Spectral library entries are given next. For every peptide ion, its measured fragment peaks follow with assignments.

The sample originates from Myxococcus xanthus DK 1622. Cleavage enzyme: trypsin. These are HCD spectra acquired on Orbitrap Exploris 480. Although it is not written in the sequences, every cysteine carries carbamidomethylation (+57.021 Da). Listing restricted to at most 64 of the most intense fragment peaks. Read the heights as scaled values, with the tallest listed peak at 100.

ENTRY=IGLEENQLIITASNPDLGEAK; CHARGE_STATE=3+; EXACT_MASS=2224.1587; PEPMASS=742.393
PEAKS
288.2034  16, 300.1552  26 <internal GLE>, 325.1877  9, 343.2032  7,
356.1917  7 <internal NQL>, 365.1927  10 <y7²⁺>, 383.1928  14 <internal PDLG>, 392.6947  8,
401.2020  19, 404.2148  7 <y4>, 501.3160  15, 505.7804  12,
511.2509  9, 514.2631  8, 517.2980  13 <y5>, 529.2629  8,
534.2950  13, 591.9815  12, 592.3160  15, 593.8260  15,
603.8392  8, 604.3391  9, 610.3204  9, 613.3466  8,
628.3275  13, 630.3644  18, 641.3625  11, 694.3707  7,
698.3334  7, 724.3842  7, 729.3789  66 <y7>, 734.3980  23,
767.3607  12 <b7-NH3>, 784.3765  24 <b7>, 818.4249  7, 843.4268  14 <y8>,
850.4446  10, 858.4679  100, 862.4280  8, 880.4484  17 <b8-NH3>,
886.9689  24, 887.4691  64, 897.4671  44 <b8>, 904.5340  8,
930.4540  42 <y9>, 934.4220  7, 934.9408  12, 957.5366  93,
990.9798  11, 992.5113  8, 993.5193  10 <b9-NH3>, 994.5095  10,
997.5197  13, 1001.4890  20 <y10>, 1010.5529  31 <b9>, 1022.5055  17,
1068.5627  10, 1085.5918  59, 1093.5547  11, 1102.5359  34 <y11>,
1107.5725  7, 1111.5892  7, 1186.6431  43, 1215.6138  16 <y12>
//
Confidence: almost certain

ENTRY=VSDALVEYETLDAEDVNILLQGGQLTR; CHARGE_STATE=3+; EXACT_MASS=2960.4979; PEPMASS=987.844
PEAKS
274.1029  9 <internal SDA>, 276.1656  18 <y2>, 284.1960  6 <internal ALV>, 300.1560  6 <internal DAL>,
302.1340  9 <b3>, 316.1134  6 <internal DAE>, 329.1455  5 <internal DVN>, 373.1713  16 <b4>,
387.1862  21 <internal SDAL>, 389.2482  14 <y3>, 399.2244  6 <internal DALV>, 431.1387  5 <internal DAED>,
458.2582  11 <a5>, 468.2440  10 <b5-H2O>, 486.2548  40 <b5>, 517.3081  9 <y4>,
530.2200  6, 557.3300  5 <a6>, 574.3305  25 <y5>, 585.3232  37 <b6>,
615.3008  15, 631.3508  100 <y6>, 645.2651  7, 714.3658  20 <b7>,
742.3846  10 <y7-NH3>, 757.3378  8, 759.4095  90 <y7>, 774.3081  5,
778.3623  6, 857.4819  7, 870.4288  6, 872.4930  82 <y8>,
877.4346  14 <b8>, 907.4033  5, 937.3760  7, 968.5502  7 <y9-NH3>,
971.4681  6, 985.5777  92 <y9>, 989.4617  9, 1006.4677  11 <b9>,
1007.4911  7, 1066.4139  9, 1089.5142  8 <b10-H2O>, 1098.6670  18 <y10>,
1107.5219  9 <b10>, 1150.5110  6, 1165.4941  6, 1202.5875  12 <b11-H2O>,
1212.7028  34 <y11>, 1214.6741  5, 1220.6057  10 <b11>, 1264.5729  6,
1279.5444  7, 1311.7869  5, 1335.6370  6 <b12>, 1392.6283  6,
1406.6676  5 <b13>, 1426.8207  10, 1427.7988  7, 1491.6804  5,
1536.7379  5, 1555.8322  7 <y14>, 1650.7457  11 <b15>, 1742.9194  6
//
Confidence: almost certain

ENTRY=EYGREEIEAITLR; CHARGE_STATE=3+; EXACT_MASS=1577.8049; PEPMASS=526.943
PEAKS
251.6721  4 <y4²⁺>, 265.1187  18 <a2>, 275.1026  7 <b2-H2O>, 288.2027  11 <y2>,
298.6746  13, 356.2207  8, 372.2257  5 <y3-NH3>, 373.6599  5 <b6-H2O²⁺>,
389.2508  67 <y3>, 406.7366  5, 425.2099  6, 453.2752  3,
456.2950  10, 474.2567  33, 488.2261  10 <b4-H2O>, 497.3232  10,
499.2883  41, 502.3354  42 <y4>, 513.3142  33, 518.7933  5,
530.8003  14, 537.6418  5, 573.3725  73 <y5>, 584.3511  48,
586.3201  6, 589.2734  5, 595.3198  8, 596.3390  21,
617.2654  21 <b5-H2O>, 634.3801  14, 634.8503  3 <y11-H2O²⁺>, 643.8574  42 <y11²⁺>,
651.8604  19, 683.3764  5, 684.4040  16 <y6-H2O>, 699.3785  59,
702.4136  57 <y6>, 708.4053  5, 718.3124  10, 719.3246  4,
725.3872  9 <y12²⁺>, 736.3312  3 <a6>, 746.3113  86 <b6-H2O>, 756.9282  4,
764.3250  19 <b6>, 778.4962  3, 804.4893  5, 805.4799  4,
806.4805  16, 812.4627  100, 815.4918  6 <y7>, 831.4042  5,
850.4453  4, 859.3957  30 <b7-H2O>, 877.4011  9 <b7>, 923.4855  4,
941.5056  16, 947.5062  22, 988.4357  20 <b8-H2O>, 1006.4371  8,
1059.4771  12 <b9-H2O>, 1060.5081  5, 1061.4902  4, 1077.4850  5 <b9>
//
Confidence: almost certain

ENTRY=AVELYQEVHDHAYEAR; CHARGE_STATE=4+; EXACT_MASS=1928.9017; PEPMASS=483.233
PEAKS
253.0932  14 <internal HD>, 258.1084  11 <internal QE>, 275.2098  12, 292.1290  30 <internal YQ>,
299.1715  10, 300.1560  18 <b3>, 306.6532  9, 370.2094  25,
373.6824  10 <y6²⁺>, 374.6761  13, 375.1991  13 <y3>, 390.7012  10,
421.1715  13 <internal YQE>, 434.2089  8, 446.2063  15, 446.5372  22,
474.6633  7, 478.2470  49, 480.2654  7, 489.2190  8 <internal VHDH>,
494.8836  17, 495.2175  20, 499.7259  56 <y8²⁺>, 501.2249  7,
504.2958  7, 506.5650  29 <y12³⁺>, 506.7389  11, 538.2604  24 <y4>,
539.2505  16, 544.5930  11, 549.2609  47 <y9²⁺>, 561.7971  8,
574.3544  10, 575.6000  9, 581.2679  28, 592.2380  8,
604.7762  28 <y10-H2O²⁺>, 609.3007  34 <y5>, 613.7823  60 <y10²⁺>, 625.9961  9,
632.8226  8, 636.3989  11, 641.8288  57, 660.2982  9,
661.8256  16, 668.3350  10, 668.8068  31 <y11-H2O²⁺>, 669.3005  100 <y11-NH3²⁺>,
675.4022  16, 677.3453  79, 677.8124  55 <y11²⁺>, 729.3224  8,
741.8256  11, 746.3583  39 <y6>, 748.3884  9, 750.3372  10 <y12-H2O²⁺>,
759.3428  97 <y12²⁺>, 815.8801  14 <y13²⁺>, 861.3864  26 <y7>, 879.4907  12,
998.4405  29 <y8>, 1077.4586  8, 1079.4906  8, 1176.5428  12
//
Confidence: almost certain

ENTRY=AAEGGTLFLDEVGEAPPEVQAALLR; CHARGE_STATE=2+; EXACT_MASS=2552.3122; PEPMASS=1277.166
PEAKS
315.1659  4, 339.2029  3, 347.1689  4, 401.2867  3 <y3>,
462.2348  3, 469.2043  4 <b6-H2O>, 511.2519  3, 517.2626  4,
543.3597  4 <y5>, 572.3053  4 <a7>, 582.2886  10 <b7-H2O>, 587.2796  3,
600.3013  8 <b7>, 660.3307  4, 671.4225  7 <y6>, 672.3799  6,
719.3784  3 <a8>, 729.3585  9 <b8-H2O>, 747.3700  7 <b8>, 748.3583  3,
770.4960  5 <y7>, 842.4461  6 <b9-H2O>, 860.4564  5 <b9>, 904.4229  3,
932.4734  3, 945.4980  3, 957.4791  2 <b10-H2O>, 959.4720  3,
963.5126  4, 975.4832  5 <b10>, 996.5812  8 <y9>, 1086.5204  5 <b11-H2O>,
1087.5077  3, 1093.6365  100 <y10>, 1104.5226  5 <b11>, 1118.5481  3,
1127.6022  2, 1164.6793  25 <y11>, 1171.5952  3, 1185.5980  4 <b12-H2O>,
1186.5812  3, 1203.5948  8 <b12>, 1260.6208  2 <b13>, 1268.6411  5 <precursor-NH3²⁺>,
1269.1123  3, 1293.7198  6 <y12>, 1350.7380  49 <y13>, 1389.6573  5 <b14>,
1442.7002  5 <b15-H2O>, 1449.8026  11 <y14>, 1460.6942  8 <b15>, 1461.7384  6,
1475.7428  3, 1578.8362  10 <y15>, 1656.8369  7, 1657.8351  18,
1658.8118  9, 1693.8834  21 <y16>, 1694.8496  19, 1806.9625  14 <y17>,
1916.9346  3, 1917.9475  7, 1954.0625  11, 1955.0247  12
//
Confidence: almost certain